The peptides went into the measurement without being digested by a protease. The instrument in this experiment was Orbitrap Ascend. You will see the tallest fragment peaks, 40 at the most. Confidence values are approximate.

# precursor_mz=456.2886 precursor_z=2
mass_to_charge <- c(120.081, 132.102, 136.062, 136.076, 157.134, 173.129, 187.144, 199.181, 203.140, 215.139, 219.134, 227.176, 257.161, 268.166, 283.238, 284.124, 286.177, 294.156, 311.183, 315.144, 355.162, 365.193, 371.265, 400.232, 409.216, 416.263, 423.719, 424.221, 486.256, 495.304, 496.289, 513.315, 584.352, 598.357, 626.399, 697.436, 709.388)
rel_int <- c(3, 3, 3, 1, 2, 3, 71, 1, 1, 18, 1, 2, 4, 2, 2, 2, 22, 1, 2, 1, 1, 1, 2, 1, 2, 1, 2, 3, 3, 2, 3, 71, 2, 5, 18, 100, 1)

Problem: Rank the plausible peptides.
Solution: TIALPGRAL
Reliability: 85%
Lower-ranked matches: ITALPARGL (10%)
More than one sequence is compatible with the scan.

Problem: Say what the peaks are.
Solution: 132.102 y1+, 187.144 a2+, 203.140 y2+, 215.139 b2+, 257.161 y5++, 268.166 b3-H2O+, 286.177 b3+, 311.183 PGR internal, 416.263 y4+, 496.289 y5-NH3+, 513.315 y5+, 626.399 y6+, 697.436 y7+

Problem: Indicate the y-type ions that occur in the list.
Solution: y1, y2, y4, y5, y6 and y7.

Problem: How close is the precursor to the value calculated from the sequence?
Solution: From the calculated m/z, 456.2873, an error of +2.9 ppm follows.